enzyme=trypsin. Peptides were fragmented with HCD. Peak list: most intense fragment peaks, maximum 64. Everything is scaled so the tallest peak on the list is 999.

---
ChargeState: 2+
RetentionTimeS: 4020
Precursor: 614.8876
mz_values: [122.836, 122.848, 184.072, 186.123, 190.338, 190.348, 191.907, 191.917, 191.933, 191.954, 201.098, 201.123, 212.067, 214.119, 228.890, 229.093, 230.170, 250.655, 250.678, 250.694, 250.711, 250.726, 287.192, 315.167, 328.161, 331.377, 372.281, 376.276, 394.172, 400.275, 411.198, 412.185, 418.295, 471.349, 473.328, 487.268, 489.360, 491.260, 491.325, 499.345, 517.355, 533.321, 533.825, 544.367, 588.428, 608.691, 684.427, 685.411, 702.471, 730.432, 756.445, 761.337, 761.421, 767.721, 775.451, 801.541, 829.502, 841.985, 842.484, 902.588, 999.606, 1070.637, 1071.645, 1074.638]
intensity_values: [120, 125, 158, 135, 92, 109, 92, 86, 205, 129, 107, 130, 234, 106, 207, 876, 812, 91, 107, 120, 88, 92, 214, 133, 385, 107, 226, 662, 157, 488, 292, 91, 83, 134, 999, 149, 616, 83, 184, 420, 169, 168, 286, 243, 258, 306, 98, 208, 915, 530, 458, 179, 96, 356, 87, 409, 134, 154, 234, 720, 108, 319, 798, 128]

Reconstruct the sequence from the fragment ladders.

With m/z 614.8876 and charge 2+, the precursor has a neutral mass of 1227.761 Da.

Series: y; read from: C-terminus; start: water plus a proton (19.018):
y1 376.276: +357.258 = K(+229.16)
y2 473.328: +97.052 = P
y3 544.367: +71.039 = A
y(n) 730.432: +186.065 = a gap that could be W, or A + D, or E + G
y(n) 829.502: +99.070 = V
Delta (MH+ - last y): 399.27 = a gap that could be A + V, or G + L/I, after taking off the terminal +229.16

The b series is read from the N-terminus and starts from a proton (1.007):
b1 287.192: +286.185 = G with the terminal +229.16
b2 400.275: +113.083 = L/I
b3 499.345: +99.070 = V
b(n) 685.411: +186.066 = a gap that could be W, or A + D, or E + G
b(n) 756.445: +71.034 = A
Going from the last b ion to the whole peptide (MH+ minus water): 454.31 = a gap that could be K(+229.16) + P

Result: [TMT6plex]-GLV<gap 186.066>APK[TMT6plex], incomplete where a mass is shown. L = Leu or Ile.

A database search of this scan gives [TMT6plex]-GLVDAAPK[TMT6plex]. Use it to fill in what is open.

186.066 = DA (calculated 186.064)
Peptide mass: 1227.759 Da (calculated).

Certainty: 99%
Ions assigned: whole tag (230.170), b1 (287.192), a2 (372.281), y1 (376.276), b2 (400.275), a3 (471.349), y2 (473.328), b3 (499.345), y3 (544.367), b5 (685.411), y5 (730.432), b6 (756.445), y6 (829.502)